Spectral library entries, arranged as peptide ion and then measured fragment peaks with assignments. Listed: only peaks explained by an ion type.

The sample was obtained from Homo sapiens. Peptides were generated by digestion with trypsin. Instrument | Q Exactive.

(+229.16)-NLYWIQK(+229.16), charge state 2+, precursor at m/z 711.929
230.170	100.0 [tag ion]
344.213	93.0 [b1]
457.297	61.7 [b2]
620.360	56.6 [b3]
429.302	36.8 [a2]
376.276	31.9 [y1]
504.334	28.4 [y2]
806.440	25.1 [b4]
617.419	24.4 [y3]
316.218	22.2 [a1]
592.365	19.9 [a3]
803.496	16.4 [y4]
778.444	15.0 [a4]
136.076	14.7 [immonium Y]
159.092	11.2 [immonium W]
966.559	8.3 [y5]
487.307	8.0 [y2-NH3]
919.522	6.7 [b5]
350.150	6.6 [int YW]
272.175	4.6 [int WI-CO]
486.325	4.2 [y2-H2O]
1047.577	4.0 [b6]
603.336	3.9 [b3-NH3]
463.233	3.3 [int LYW]
300.170	2.6 [int WI]
1079.640	2.5 [y6]
322.155	2.5 [int YW-CO]
891.530	2.0 [a5]
Confidence in the match: firm